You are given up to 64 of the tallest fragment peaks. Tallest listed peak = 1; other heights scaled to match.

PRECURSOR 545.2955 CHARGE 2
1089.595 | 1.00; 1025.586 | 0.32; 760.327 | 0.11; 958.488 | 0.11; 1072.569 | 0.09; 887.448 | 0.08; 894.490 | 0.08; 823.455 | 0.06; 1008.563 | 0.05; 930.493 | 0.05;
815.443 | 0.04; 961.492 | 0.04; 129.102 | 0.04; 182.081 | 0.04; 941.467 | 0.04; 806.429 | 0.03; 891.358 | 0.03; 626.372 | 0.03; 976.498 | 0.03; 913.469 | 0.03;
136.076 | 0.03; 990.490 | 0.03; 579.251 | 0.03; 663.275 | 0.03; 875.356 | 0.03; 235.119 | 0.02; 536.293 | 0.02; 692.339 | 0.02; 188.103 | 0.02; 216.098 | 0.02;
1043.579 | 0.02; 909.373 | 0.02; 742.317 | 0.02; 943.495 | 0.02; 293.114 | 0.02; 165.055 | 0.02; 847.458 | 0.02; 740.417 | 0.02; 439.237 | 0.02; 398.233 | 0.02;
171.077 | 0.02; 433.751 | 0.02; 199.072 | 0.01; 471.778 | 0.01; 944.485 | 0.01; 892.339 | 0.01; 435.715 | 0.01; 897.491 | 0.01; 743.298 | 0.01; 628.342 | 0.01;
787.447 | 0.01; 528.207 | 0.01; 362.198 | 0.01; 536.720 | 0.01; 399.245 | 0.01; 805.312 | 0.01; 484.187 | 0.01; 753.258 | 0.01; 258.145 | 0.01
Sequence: KNRVQNM(ox)AL 90%
Mods: oxidation on M7; Theoretical neutral mass: 1088.5761 Da; Error: +0.4 ppm; Explained intensity: 19%; Cleavages seen: 6 of 8; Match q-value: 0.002; From protein: Translocon-associated protein subunit delta (SSR4, P51571); Species: Homo sapiens
Assignments:
1089.595 | 1.00 "unknown"; 1025.586 | 0.32 "unknown"; 760.327 | 0.11 "unknown"; 958.488 | 0.11 "b(8)"; 1072.569 | 0.09 "unknown"; 887.448 | 0.08 "b(7)"; 894.490 | 0.08 "b(8)-CH4SO"; 823.455 | 0.06 "b(7)-CH4SO"; 1008.563 | 0.05 "unknown"; 930.493 | 0.05 "a(8)";
815.443 | 0.04 "unknown"; 961.492 | 0.04 "y(8)"; 129.102 | 0.04 "unknown"; 182.081 | 0.04 "unknown"; 941.467 | 0.04 "b(8)-NH3"; 806.429 | 0.03 "unknown"; 891.358 | 0.03 "unknown"; 626.372 | 0.03 "b(5)"; 976.498 | 0.03 "unknown"; 913.469 | 0.03 "unknown";
136.076 | 0.03 "unknown"; 990.490 | 0.03 "unknown"; 579.251 | 0.03 "unknown"; 663.275 | 0.03 "unknown"; 875.356 | 0.03 "unknown"; 235.119 | 0.02 "unknown"; 536.293 | 0.02 "parent-H2O^2"; 692.339 | 0.02 "unknown"; 188.103 | 0.02 "unknown"; 216.098 | 0.02 "unknown";
1043.579 | 0.02 "unknown"; 909.373 | 0.02 "unknown"; 742.317 | 0.02 "unknown"; 943.495 | 0.02 "unknown"; 293.114 | 0.02 "unknown"; 165.055 | 0.02 "unknown"; 847.458 | 0.02 "unknown"; 740.417 | 0.02 "b(6)"; 439.237 | 0.02 "unknown"; 398.233 | 0.02 "unknown";
171.077 | 0.02 "unknown"; 433.751 | 0.02 "unknown"; 199.072 | 0.01 "unknown"; 471.778 | 0.01 "unknown"; 944.485 | 0.01 "unknown"; 892.339 | 0.01 "unknown"; 435.715 | 0.01 "b(7)-NH3^2"; 897.491 | 0.01 "y(8)-CH4SO"; 743.298 | 0.01 "unknown"; 628.342 | 0.01 "unknown";
787.447 | 0.01 "unknown"; 528.207 | 0.01 "unknown"; 362.198 | 0.01 "b(6)-NH3^2"; 536.720 | 0.01 "unknown"; 399.245 | 0.01 "b(3)"; 805.312 | 0.01 "unknown"; 484.187 | 0.01 "unknown"; 753.258 | 0.01 "unknown"; 258.145 | 0.01 "unknown"
Apparently also in the isolation window: NTDPHSQEY (2+), giving 182.08 y(1) | 216.10 b(2) | 663.28 y(5) | 760.33 y(6) | 875.36 y(7) | 909.37 b(8)

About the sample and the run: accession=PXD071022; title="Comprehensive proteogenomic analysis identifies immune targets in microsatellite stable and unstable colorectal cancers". Organism: Homo sapiens. The sample: material: primary tumor tissue (colon); clinical group: colorectal adenocarcinoma; extract: HLA class I peptides (W6/32 immunoprecipitation). Protease: none. Data were collected on Orbitrap Ascend.